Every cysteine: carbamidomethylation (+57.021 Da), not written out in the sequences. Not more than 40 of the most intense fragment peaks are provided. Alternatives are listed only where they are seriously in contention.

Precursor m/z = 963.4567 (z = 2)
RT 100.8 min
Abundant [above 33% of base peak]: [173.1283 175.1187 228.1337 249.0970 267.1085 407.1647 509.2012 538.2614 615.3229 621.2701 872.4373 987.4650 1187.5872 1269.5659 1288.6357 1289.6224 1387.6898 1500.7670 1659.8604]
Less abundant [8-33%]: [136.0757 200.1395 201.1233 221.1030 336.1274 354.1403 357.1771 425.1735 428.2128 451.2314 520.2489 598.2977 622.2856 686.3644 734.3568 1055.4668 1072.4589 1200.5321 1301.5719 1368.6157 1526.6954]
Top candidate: AGSIASAVYNEEISEEEK (prob. 0.90)
Modified residues: none
Calculated mass: 1924.8902 Da
Matched intensity: 13%
Backbone bonds with an ion: 5 of 17
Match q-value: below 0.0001
Species: Schistosoma mansoni
Residues the ladder does not order: A1-A5, S6-A7, Y9-E12, S14-K18
Peaks accounted for: 1269.5659 (y10); 621.2701 (y5); 136.0757 (Y immonium); 734.3568 (y6); 1526.6954 (y13); 1368.6157 (y11)

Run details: Material from Schistosoma mansoni was analysed. Adult worms perfused from mice at 45 days, fixed in RNAlater, microdissected; sonicated, RapiGest denaturation, reduction/alkylation, trypsin digestion; nano-LC-MS/MS DDA on Q Exactive HF, Orbitrap Fusion (CID/HCD) or Q Exactive (geLC). The sample: material: male posterior third (back end); time: adult, 45 days after mouse infection; sex: male. Digest: trypsin.